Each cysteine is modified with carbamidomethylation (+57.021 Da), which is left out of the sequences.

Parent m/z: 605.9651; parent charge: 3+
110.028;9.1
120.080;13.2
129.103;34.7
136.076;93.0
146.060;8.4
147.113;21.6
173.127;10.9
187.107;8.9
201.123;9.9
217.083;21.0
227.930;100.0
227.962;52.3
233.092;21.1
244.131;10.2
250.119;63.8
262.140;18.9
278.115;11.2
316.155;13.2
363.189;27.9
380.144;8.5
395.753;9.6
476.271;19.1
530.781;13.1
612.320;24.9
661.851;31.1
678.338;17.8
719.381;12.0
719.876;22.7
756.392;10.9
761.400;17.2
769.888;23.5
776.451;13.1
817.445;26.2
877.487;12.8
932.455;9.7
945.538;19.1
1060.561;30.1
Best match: NYTDVYDKNNLLTDK
Reliability: very strong
PTMs: none | Chemical formula: C79H122N20O29 | Monoisotopic mass: 1814.8687 Da | Matched intensity: 57% | Bonds covered: 10 of 14 | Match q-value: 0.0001 | Observed mass: 1814.873 Da
Matched peaks: 129.103 y1-H2O, 136.076 imm. Y, 147.113 y1, 217.083 int TD, 244.131 y2-H2O, 250.119 a2, 262.140 y2, 278.115 b2, 363.189 y3, 380.144 int YTD, 476.271 y4, 530.781 y9²⁺, 612.320 y10²⁺, 661.851 y11²⁺, 769.888 y13²⁺, 817.445 y7, 945.538 y8, 1060.561 y9

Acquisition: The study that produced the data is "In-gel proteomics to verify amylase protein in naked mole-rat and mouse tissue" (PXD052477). Species listed for the study: Mus musculus and Heterocephalus glaber. The peptides result from digestion with trypsin. The fragmentation method was HCD, and the measurements were made on Orbitrap Exploris 480.